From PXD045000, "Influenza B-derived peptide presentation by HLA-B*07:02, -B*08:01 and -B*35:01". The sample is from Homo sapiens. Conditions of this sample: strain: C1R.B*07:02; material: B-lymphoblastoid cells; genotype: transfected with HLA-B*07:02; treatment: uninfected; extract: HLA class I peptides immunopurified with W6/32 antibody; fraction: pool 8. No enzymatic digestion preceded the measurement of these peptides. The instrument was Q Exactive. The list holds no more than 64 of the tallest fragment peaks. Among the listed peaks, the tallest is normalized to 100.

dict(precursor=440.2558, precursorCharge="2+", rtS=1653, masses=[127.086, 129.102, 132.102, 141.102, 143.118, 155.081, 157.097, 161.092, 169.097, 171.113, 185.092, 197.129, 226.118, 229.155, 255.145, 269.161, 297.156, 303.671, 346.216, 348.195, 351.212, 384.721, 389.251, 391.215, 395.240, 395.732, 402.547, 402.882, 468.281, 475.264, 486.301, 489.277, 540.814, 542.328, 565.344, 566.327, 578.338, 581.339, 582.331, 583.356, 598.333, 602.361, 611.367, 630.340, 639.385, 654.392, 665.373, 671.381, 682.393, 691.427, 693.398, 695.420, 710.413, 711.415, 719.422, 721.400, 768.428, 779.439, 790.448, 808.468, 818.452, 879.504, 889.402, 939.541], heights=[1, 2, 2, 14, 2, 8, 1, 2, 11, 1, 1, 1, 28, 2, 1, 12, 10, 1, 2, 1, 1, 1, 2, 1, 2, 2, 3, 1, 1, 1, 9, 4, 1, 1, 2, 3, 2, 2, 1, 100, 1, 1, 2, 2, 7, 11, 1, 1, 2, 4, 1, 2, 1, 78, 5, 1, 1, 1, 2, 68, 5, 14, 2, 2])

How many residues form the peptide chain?
A total of 9 residues.

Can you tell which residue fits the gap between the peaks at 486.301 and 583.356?
The two peaks differ by 97.055; this matches proline (P), residue mass 97.053.

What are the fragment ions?
y5 583.356, y7 711.415, y8 808.468, b3 226.118, a2 141.102, p 879.504, a4 269.161, y6 654.392, b2 169.097, b4 297.156, y4 486.301, int PG 155.081, y5-NH3 566.327, y1 132.102, y3 389.251, y8-H2O++ 395.732, b7-NH3 630.340, y5-H2O 565.344, int PPR 351.212, y7-H2O 693.398, int PG-CO 127.086

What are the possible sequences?
APGAPPRTL
Assignment confidence: 99%